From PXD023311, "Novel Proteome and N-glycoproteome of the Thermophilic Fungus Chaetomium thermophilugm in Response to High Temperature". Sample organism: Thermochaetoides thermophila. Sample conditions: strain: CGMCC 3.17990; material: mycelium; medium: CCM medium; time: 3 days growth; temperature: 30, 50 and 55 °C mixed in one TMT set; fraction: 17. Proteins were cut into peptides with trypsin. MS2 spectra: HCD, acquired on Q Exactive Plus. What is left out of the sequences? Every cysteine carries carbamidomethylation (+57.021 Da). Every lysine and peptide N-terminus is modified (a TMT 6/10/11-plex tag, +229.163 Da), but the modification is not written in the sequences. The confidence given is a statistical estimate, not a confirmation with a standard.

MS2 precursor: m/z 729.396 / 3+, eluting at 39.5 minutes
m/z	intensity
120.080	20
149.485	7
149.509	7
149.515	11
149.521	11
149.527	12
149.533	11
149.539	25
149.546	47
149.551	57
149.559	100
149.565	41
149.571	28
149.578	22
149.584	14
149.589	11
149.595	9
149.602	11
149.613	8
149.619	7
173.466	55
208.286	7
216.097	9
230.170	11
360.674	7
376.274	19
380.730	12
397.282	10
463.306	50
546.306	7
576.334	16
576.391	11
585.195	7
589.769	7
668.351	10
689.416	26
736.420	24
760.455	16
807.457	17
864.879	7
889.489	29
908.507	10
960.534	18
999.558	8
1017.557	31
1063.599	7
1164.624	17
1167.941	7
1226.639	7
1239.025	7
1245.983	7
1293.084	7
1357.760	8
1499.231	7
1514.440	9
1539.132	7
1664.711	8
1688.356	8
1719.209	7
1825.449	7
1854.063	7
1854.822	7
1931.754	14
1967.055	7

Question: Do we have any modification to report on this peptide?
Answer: None to report.

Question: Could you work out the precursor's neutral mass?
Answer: 2185.166 Da = 3 × (m/z − 1.00728).

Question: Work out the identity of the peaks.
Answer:
* 376.274 = y_1
* 463.306 = y_2
* 576.391 = y_3
* 736.420 = y_4
* 807.457 = y_5
* 908.507 = y_6
* 1226.639 = y_9
* 576.334 = b_4
* 689.416 = b_5
* 760.455 = b_6
* 889.489 = b_7
* 960.534 = b_8
* 1017.557 = b_9
* 1164.624 = b_10
* 120.080 = F immonium
* 230.170 = whole tag

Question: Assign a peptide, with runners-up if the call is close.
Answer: {"AAFGLAEAGFNTACISK": "90%"}

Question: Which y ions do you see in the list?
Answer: y1, y2, y3, y4, y5, y6 and y9.